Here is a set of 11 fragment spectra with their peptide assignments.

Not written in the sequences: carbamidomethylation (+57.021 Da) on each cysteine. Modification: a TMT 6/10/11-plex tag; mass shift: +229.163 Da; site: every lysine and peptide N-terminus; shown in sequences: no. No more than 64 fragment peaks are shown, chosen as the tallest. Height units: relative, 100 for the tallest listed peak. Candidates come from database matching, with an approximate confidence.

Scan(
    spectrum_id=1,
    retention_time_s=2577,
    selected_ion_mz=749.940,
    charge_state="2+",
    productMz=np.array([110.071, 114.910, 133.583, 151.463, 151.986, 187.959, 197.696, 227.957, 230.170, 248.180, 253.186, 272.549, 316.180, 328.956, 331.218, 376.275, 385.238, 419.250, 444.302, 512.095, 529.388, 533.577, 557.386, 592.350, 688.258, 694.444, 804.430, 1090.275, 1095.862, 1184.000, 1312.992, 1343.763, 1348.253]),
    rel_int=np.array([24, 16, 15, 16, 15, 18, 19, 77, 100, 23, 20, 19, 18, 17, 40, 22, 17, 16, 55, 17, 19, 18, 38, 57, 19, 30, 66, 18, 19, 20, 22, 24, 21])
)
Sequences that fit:
1. TIIHPDSEK with an M+1 precursor	almost certain
Cleavages seen: 6 of 8
Protein's organism: Drosophila melanogaster
Fragment ions: H immonium = 110.071, cleaved tag = 230.170, b_1 = 331.218, y_1 = 376.275, b_2 = 444.302, a_3 = 529.388, b_3 = 557.386, y_3 = 592.350, b_4 = 694.444, y_5 = 804.430

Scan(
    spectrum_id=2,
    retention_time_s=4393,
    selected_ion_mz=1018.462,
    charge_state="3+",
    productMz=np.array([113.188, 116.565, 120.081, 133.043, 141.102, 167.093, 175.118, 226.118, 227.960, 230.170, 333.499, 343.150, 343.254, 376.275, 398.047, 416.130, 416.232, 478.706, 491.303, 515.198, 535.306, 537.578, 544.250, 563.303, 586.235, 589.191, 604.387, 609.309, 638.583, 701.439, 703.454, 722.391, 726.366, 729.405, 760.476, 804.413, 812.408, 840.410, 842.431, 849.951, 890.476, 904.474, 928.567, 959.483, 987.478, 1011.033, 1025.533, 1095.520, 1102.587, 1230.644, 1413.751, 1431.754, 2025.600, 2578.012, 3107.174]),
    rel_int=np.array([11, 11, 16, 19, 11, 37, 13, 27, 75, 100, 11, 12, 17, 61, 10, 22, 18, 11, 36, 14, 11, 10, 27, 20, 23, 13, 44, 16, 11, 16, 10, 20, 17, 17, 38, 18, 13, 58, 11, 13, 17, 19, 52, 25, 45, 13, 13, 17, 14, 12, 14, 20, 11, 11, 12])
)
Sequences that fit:
1. EGFYNFPSCEDCNCDPAGVIDK with an M+1 precursor	highly likely
Cleavages seen: 11 of 21
Fragment ions: F immonium = 120.081, C(cam) immonium = 133.043, internal PAG = 226.118, cleaved tag = 230.170, y_1 = 376.275, b_2 = 416.232, y_2 = 491.303, a_3 = 535.306, b_3 = 563.303, internal PSCED = 589.191, y_3 = 604.387, y_4 = 703.454, b_4 = 726.366, y_5 = 760.476, b_5 = 840.410, y_7 = 928.567, a_6 = 959.483, b_6 = 987.478

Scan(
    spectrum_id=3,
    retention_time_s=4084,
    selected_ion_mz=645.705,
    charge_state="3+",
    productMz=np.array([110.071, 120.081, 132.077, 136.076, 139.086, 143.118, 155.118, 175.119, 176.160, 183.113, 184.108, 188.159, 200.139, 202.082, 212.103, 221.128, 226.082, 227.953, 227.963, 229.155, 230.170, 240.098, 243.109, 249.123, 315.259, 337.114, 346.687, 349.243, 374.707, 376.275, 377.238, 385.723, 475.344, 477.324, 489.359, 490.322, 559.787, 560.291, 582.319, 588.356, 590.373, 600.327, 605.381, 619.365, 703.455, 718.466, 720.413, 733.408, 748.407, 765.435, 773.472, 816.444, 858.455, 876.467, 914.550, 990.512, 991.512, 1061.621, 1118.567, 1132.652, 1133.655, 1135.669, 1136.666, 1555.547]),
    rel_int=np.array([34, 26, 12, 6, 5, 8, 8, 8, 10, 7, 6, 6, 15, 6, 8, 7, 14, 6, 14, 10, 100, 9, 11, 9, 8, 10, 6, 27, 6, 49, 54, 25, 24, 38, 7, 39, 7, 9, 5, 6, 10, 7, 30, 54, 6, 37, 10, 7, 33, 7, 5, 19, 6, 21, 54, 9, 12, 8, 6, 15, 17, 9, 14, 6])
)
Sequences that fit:
1. FLEQ(+0.98)QNQVLQTK	almost certain
Cleavages seen: 11 of 11
Fragment ions: F immonium = 120.081, cleaved tag = 230.170, internal QN = 243.109, a_1 = 349.243, y_1 = 376.275, b_1 = 377.238, y_2 = 477.324, b_2 = 490.322, y_3-NH3 = 588.356, y_3 = 605.381, b_3 = 619.365, y_4 = 718.466, a_4 = 720.413, b_4 = 748.407, b_5-H2O = 858.455, b_5 = 876.467, b_6 = 990.512, b_7 = 1118.567

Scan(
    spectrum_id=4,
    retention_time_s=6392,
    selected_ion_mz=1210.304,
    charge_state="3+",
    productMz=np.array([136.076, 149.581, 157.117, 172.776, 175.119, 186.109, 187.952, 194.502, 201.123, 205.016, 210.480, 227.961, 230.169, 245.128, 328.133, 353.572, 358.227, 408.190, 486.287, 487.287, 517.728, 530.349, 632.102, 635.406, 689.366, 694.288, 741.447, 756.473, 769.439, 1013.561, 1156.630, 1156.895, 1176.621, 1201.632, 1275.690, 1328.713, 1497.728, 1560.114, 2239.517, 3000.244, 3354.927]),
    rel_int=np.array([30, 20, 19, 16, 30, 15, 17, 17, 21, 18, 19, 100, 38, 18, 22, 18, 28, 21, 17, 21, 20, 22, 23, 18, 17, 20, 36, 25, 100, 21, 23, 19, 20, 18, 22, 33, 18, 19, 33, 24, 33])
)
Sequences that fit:
1. QQPSVPFYVVTQGEGPDQLATVDADVQAILGR with an M+1 precursor	highly likely
Cleavages seen: 10 of 31
Protein's organism: Drosophila melanogaster
Fragment ions: Y immonium = 136.076, y_1 = 175.119, cleaved tag = 230.169, b_1 = 358.227, internal PFY = 408.190, b_2 = 486.287, a_5 = 741.447, y_7 = 756.473, b_5 = 769.439, b_7 = 1013.561, y_11 = 1156.630, b_8 = 1176.621, b_9 = 1275.690, y_13 = 1328.713

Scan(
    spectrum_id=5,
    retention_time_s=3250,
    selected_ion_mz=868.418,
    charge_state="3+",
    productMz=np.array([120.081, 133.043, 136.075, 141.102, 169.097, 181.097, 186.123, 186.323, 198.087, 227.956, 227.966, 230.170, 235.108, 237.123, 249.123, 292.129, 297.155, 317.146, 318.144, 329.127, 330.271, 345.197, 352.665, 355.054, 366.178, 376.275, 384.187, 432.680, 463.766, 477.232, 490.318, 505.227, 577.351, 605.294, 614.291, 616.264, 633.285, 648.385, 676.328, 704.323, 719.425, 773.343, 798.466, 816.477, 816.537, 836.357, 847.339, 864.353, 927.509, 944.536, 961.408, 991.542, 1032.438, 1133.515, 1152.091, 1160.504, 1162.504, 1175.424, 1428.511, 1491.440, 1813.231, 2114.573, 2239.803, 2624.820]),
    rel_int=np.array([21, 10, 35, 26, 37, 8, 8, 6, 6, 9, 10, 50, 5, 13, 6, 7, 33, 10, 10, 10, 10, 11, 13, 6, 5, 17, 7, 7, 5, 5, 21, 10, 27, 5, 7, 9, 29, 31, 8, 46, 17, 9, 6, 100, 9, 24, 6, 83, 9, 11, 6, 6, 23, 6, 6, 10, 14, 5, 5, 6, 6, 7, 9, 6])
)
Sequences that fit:
1. DCQACPAQSFTYQPAASNK with an M+1 precursor	almost certain
Cleavages seen: 15 of 18
Protein's organism: Drosophila melanogaster
Fragment ions: F immonium = 120.081, C(cam) immonium = 133.043, Y immonium = 136.075, internal PA-CO = 141.102, internal PA = 169.097, cleaved tag = 230.170, internal SF = 235.108, internal FT = 249.123, internal YQ = 292.129, internal PAQ = 297.155, internal ACP = 329.127, b_1 = 345.197, y_1 = 376.275, internal PAQS = 384.187, y_7-H2O++ = 463.766, a_2 = 477.232, y_2 = 490.318, b_2 = 505.227, y_3 = 577.351, a_3 = 605.294, b_3-NH3 = 616.264, b_3 = 633.285, y_4 = 648.385, a_4 = 676.328, b_4 = 704.323, y_5 = 719.425, y_6-H2O = 798.466, y_6 = 816.477, a_5 = 836.357, b_5 = 864.353, y_7-NH3 = 927.509, y_7 = 944.536, b_6 = 961.408, b_7 = 1032.438, b_8 = 1160.504

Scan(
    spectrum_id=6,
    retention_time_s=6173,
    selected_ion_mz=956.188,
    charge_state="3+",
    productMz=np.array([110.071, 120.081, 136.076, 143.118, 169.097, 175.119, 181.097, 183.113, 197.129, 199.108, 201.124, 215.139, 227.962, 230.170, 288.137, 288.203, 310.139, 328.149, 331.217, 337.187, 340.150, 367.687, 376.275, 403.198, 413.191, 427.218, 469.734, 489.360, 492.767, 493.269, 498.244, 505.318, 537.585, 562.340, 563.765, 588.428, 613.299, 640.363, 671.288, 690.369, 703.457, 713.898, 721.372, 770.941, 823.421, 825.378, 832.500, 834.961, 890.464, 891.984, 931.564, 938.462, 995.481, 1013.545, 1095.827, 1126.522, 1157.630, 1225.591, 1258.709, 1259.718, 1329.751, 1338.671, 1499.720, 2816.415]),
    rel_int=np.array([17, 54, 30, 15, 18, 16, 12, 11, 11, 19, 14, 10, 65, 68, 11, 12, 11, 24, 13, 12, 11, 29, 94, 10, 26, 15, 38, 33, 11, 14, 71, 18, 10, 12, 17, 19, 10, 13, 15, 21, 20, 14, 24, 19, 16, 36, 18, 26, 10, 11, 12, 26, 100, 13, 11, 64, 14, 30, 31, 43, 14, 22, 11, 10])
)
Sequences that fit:
1. TYNCGLGMVLVVAPTEVEDVLK with an M+1 precursor	almost certain
Cleavages seen: 15 of 21
Fragment ions: Y immonium = 136.076, cleaved tag = 230.170, internal GMV = 288.137, internal PTE-H2O = 310.139, internal PTE = 328.149, b_1 = 331.217, y_1 = 376.275, internal PTEV = 427.218, y_2 = 489.360, y_3 = 588.428, internal PTEVED = 671.288, y_4 = 703.457, b_5 = 825.378, y_5 = 832.500, y_6 = 931.564, b_6 = 938.462, b_7 = 995.481, b_8 = 1126.522, b_9 = 1225.591, y_9 = 1258.709, y_9 isotope = 1259.718, y_10 = 1329.751, b_10 = 1338.671

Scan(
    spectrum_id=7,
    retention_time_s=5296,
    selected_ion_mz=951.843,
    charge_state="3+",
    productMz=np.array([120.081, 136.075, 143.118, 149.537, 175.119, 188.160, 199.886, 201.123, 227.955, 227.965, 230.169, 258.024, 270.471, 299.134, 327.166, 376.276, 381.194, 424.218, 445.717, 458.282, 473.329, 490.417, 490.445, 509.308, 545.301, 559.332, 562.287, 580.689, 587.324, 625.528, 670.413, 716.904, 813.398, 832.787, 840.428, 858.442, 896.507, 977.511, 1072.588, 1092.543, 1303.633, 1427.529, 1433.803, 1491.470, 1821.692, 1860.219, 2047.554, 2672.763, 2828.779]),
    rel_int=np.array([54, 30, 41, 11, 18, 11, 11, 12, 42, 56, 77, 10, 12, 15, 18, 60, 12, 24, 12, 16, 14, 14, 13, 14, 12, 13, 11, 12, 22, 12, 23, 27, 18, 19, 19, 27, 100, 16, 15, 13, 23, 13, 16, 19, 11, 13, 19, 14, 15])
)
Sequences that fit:
1. LDEPSSFSQTVPPQTIPEFFK with an M+1 precursor	highly likely
Cleavages seen: 8 of 20
Protein's organism: Drosophila melanogaster
Fragment ions: F immonium = 120.081, cleaved tag = 230.169, internal PQT = 327.166, y_1 = 376.276, internal PPQT = 424.218, b_2 = 458.282, a_3 = 559.332, b_3 = 587.324, y_3 = 670.413, y_10++ = 716.904, b_6-H2O = 840.428, b_6 = 858.442, y_5 = 896.507, b_8 = 1092.543, b_10-H2O = 1303.633

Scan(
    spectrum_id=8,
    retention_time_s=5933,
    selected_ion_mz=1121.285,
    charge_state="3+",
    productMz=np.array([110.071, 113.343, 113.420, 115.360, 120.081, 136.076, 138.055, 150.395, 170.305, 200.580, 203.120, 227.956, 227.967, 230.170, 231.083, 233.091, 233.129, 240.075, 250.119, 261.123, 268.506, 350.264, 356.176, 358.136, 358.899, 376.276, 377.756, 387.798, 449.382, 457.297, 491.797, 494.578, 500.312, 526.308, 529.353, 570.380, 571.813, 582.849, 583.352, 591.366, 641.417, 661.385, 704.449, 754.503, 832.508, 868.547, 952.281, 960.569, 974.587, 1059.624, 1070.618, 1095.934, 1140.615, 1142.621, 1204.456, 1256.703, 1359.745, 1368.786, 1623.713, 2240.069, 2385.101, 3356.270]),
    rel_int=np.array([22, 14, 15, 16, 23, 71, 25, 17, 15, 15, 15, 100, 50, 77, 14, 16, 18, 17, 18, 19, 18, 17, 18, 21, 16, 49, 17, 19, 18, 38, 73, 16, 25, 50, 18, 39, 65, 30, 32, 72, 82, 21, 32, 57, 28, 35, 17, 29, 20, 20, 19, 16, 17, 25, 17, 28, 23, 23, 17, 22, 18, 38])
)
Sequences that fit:
1. QVIALNNCLLALYTNAGDQVQQLSQK with an M+1 precursor	almost certain
Cleavages seen: 14 of 25
Protein's organism: Drosophila melanogaster
Fragment ions: Y immonium = 136.076, cleaved tag = 230.170, internal NAGD = 358.136, y_1 = 376.276, b_2 = 457.297, b_3 = 570.380, y_3 = 591.366, b_4 = 641.417, y_4 = 704.449, b_5 = 754.503, y_5 = 832.508, b_6 = 868.547, y_6 = 960.569, y_7 = 1059.624, b_8 = 1142.621, y_10 = 1359.745, b_10 = 1368.786

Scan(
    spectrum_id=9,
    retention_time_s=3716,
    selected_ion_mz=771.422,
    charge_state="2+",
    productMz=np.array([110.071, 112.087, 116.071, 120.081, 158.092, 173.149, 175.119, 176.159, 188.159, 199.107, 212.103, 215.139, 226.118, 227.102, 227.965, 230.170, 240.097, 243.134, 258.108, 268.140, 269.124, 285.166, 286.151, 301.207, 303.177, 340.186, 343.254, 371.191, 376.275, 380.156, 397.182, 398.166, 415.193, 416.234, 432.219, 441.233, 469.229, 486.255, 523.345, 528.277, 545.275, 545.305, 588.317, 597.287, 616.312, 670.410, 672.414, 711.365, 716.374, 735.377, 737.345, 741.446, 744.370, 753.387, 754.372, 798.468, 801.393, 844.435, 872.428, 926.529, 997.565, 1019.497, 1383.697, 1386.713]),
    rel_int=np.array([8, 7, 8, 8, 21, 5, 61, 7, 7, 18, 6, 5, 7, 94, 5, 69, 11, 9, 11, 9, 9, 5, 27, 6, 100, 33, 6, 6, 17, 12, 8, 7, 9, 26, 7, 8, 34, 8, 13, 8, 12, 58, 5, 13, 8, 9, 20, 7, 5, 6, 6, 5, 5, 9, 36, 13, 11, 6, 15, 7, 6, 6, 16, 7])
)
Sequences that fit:
1. ADQ(+0.98)AQGAFFK	almost certain
Cleavages seen: 9 of 9
Protein's organism: Drosophila melanogaster
Fragment ions: F immonium = 120.081, cleaved tag = 230.170, b_1 = 301.207, y_1 = 376.275, b_2 = 416.234, y_2 = 523.345, b_3 = 545.275, a_4 = 588.317, b_4 = 616.312, y_3 = 670.410, a_5 = 716.374, y_4 = 741.446, b_5 = 744.370, y_5 = 798.468, b_6 = 801.393, a_7 = 844.435, b_7 = 872.428, y_6 = 926.529, y_7 = 997.565, b_8 = 1019.497

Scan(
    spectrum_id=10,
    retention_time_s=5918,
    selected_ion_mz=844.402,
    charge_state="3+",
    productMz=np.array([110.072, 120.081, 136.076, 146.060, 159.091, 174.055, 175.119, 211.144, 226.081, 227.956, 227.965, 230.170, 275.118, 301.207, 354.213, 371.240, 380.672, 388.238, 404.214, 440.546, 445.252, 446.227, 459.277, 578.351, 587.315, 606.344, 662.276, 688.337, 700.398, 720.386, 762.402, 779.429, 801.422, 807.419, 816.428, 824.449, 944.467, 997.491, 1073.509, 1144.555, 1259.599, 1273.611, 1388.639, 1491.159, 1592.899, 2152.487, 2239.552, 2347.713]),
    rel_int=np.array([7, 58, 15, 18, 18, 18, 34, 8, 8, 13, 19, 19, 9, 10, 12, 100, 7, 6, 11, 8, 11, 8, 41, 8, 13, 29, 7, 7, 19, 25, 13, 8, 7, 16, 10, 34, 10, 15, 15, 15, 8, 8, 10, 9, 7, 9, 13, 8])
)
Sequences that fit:
1. ASAFNSW(+3.99)FENAEEDLTDPVR	highly likely
Cleavages seen: 15 of 19
Protein's organism: Drosophila melanogaster
Fragment ions: F immonium = 120.081, W immonium = 159.091, y_1 = 175.119, cleaved tag = 230.170, b_1 = 301.207, y_3-NH3 = 354.213, y_3 = 371.240, b_2 = 388.238, b_3 = 459.277, a_4 = 578.351, y_5 = 587.315, b_4 = 606.344, y_6 = 700.398, b_5 = 720.386, a_6 = 779.429, b_6 = 807.419, y_8 = 944.467, b_7 = 997.491, y_9 = 1073.509, b_8 = 1144.555, b_9 = 1273.611

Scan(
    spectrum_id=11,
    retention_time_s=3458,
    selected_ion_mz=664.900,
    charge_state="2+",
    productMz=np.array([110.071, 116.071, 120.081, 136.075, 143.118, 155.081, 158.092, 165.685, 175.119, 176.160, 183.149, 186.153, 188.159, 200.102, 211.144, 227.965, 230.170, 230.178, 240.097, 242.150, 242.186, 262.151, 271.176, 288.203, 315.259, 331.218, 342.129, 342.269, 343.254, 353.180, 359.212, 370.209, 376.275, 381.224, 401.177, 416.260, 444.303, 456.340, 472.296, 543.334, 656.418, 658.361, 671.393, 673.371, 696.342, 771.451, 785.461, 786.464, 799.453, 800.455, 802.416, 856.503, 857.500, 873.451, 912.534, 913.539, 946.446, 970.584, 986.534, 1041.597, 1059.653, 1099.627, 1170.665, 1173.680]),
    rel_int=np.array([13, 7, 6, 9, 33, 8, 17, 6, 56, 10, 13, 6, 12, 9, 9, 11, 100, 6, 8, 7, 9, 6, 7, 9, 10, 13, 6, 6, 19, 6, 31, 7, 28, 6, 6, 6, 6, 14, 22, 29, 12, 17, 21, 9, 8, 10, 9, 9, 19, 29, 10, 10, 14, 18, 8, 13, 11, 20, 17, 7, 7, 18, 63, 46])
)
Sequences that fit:
1. EIAQQLQLR with an M+1 precursor	almost certain
Cleavages seen: 8 of 8
Protein's organism: Drosophila melanogaster
Fragment ions: y_1-NH3 = 158.092, y_1 = 175.119, cleaved tag = 230.170, y_2-NH3 = 271.176, y_2 = 288.203, a_1 = 331.218, b_1 = 359.212, internal QQL = 370.209, y_3 = 416.260, a_2 = 444.303, b_2 = 472.296, b_3 = 543.334, b_4 = 671.393, a_5 = 771.451, y_6 = 785.461, y_6 isotope = 786.464, b_5 = 799.453, b_5 isotope = 800.455, y_7 = 856.503, y_7 isotope = 857.500, b_6 = 912.534, b_6 isotope = 913.539

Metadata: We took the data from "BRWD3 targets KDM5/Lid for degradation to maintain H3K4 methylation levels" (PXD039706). Origin (species): Drosophila melanogaster. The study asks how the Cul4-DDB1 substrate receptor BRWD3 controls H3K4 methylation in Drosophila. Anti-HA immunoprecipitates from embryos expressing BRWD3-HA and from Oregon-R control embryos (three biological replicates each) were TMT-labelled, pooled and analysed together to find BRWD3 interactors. The sample: material: embryos; time: 18-24 h after egg laying; extract: anti-HA immunoprecipitation; mixed conditions: BRWD3-HA IP and Oregon-R control IP, 3 replicates each. Protease: trypsin. Fragmentation by HCD; spectra measured on Orbitrap Fusion.